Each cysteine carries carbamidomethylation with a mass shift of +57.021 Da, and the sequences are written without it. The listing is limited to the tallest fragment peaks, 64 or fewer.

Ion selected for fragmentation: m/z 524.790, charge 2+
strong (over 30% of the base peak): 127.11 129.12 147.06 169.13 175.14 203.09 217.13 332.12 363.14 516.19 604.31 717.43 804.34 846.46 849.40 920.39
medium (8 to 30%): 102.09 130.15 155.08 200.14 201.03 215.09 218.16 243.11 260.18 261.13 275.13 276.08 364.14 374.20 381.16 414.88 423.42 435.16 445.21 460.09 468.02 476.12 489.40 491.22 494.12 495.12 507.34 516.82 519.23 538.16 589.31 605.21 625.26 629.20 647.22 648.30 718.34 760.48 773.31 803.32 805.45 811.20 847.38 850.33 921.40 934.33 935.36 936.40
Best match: AMEIISEKK (90%)
Modifications: none; Cleavages seen: 7 of 8; Precursor neutral mass: 1047.565 Da; Residues the ladder does not order: S6-E7
Fragment annotation: 147.06: y1+ +K, 275.13: y2+ +K, 491.22: y4+ +SE, 604.31: y5+ +I, 717.43: y6+ +I, 846.46: y7+ +E, 489.40: y8++ +M, 203.09: b2+ +AM, 332.12: b3+ +E, 445.21: b4+ +I, 129.12: y1-H2O+, 175.14: a2+, 516.19: precursor-H2O++, 605.21: y5+ iso1, 847.38: y7+ iso1

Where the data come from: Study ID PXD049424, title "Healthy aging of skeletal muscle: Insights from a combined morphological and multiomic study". Source species: Homo sapiens. Sample details: material: skeletal muscle biopsy; clinical group: healthy (no neuromuscular disorder); extract: whole tissue protein lysate, tryptic digest. The proteins were cleaved with trypsin. Fragment spectra were generated by HCD and measured on Orbitrap Fusion Lumos. Expect fragment mass errors of up to 0.5 m/z.